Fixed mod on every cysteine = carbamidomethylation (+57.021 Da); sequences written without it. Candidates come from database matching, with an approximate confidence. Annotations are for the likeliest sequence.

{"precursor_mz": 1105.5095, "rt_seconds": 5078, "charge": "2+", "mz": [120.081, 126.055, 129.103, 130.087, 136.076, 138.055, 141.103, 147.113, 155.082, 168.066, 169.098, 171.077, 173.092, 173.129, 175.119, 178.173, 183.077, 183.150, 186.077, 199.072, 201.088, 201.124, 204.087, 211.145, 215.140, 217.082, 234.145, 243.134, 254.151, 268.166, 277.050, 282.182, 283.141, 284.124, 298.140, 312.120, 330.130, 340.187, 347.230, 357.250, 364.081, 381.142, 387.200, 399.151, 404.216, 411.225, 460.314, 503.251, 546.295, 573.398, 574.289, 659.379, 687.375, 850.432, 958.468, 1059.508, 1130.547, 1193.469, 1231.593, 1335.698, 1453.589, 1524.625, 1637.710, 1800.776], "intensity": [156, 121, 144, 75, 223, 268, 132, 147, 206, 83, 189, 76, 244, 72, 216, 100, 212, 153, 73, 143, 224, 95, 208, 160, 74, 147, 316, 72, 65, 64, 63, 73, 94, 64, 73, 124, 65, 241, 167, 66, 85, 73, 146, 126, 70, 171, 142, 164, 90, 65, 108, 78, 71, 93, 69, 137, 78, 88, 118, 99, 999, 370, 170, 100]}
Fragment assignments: 120.081 = F immonium, 136.076 = Y immonium, 141.103 = a(2), 169.098 = b(2), 175.119 = y(1), 282.182 = b(3), 1193.469 = y(10), 1453.589 = y(12), 1524.625 = y(13), 1637.710 = y(14), 1800.776 = y(15)
First choice: APLQYLAPYSGCSMGEYFR
Reliability: probable
PTMs: only the fixed ones | Chemical formula: C100H144N24O29S2 | Precursor mass error: +3.3 ppm | Bonds covered: 8 of 18 | Observed mass: 2209.004 Da | Termini: one end was not made by the enzyme | Stretches of unproven order: A1-P2, P8-Y9, S10-F18

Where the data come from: Sample conditions: organism: Mus musculus; material: brain; treatment: sialidase. Protein cleavage by trypsin. MS2 spectra: HCD, acquired on Orbitrap Fusion Lumos.